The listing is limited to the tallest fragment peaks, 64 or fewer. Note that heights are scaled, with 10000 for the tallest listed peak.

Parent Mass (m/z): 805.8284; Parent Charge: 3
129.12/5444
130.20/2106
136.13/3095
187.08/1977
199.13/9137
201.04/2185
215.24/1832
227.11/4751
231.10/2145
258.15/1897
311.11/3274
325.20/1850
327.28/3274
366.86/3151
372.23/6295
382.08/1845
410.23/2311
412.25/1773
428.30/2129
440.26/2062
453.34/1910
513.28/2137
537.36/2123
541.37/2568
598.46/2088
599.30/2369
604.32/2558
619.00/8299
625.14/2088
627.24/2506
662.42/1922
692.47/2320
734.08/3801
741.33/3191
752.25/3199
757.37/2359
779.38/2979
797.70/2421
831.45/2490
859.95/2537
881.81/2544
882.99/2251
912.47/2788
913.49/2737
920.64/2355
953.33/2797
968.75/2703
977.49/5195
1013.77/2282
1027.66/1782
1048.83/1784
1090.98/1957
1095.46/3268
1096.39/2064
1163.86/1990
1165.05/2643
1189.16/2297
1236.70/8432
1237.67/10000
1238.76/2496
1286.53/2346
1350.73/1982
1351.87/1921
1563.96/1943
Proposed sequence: LLGGVTIAQGGVLPNIQSVLLPKK [90%]
Calculated mass: 2414.4625 Da; Cleavages seen: 10 of 23; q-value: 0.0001; Stretches of unproven order: A8-L13, P14-I16, Q17-S18, P22-K24
Annotation:
  372.23 y3
  598.46 y5
  912.47 y8
  1236.70 y11
  619.00 y11^2+
  881.81 y17^2+
  692.47 y20^3+
  1095.46 y22^2+
  227.11 b2
  440.26 b5
  541.37 b6
  752.25 b16^2+
  859.95 b18^2+
  129.12 y1-18
  258.15 y2-17
  1013.77 b21-18^2+
  199.13 a2
  412.25 a5
  513.28 a6 or y9^2+

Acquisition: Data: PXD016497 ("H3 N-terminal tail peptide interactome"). Organism: Xenopus laevis. Proteins were cut into peptides with trypsin. MS instrument: Orbitrap Fusion | fragmentation: HCD. Expect fragment mass errors of up to 0.5 m/z.